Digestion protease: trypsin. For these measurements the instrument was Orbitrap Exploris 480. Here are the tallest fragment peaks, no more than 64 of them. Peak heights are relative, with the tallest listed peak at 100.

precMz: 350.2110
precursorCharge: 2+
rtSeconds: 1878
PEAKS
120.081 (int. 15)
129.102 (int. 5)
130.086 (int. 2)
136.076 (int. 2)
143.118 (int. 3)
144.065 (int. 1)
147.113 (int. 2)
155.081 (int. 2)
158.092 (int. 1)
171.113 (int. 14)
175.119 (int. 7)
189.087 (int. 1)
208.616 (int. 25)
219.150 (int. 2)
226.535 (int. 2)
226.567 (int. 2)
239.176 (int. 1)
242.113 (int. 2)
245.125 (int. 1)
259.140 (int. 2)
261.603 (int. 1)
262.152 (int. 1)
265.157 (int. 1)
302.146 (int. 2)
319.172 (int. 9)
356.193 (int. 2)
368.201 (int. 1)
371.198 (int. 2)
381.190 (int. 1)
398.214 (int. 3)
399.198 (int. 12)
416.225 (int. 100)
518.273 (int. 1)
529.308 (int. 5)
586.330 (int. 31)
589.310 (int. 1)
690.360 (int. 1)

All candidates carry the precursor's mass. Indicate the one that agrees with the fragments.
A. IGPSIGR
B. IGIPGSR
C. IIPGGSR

Chosen: B (IGIPGSR).

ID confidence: high, 99%
Ions assigned: 175.119 is y1 | 262.152 is y2 | 319.172 is y3 | 416.225 is y4 | 208.616 is y4^2 | 529.308 is y5 | 265.157 is y5^2 | 586.330 is y6 | 171.113 is b2 | 158.092 is y1-17 | 245.125 is y2-17 | 302.146 is y3-17 | 398.214 is y4-18 | 399.198 is y4-17 | 143.118 is a2 | 155.081 is int. PG | 242.113 is int. PGS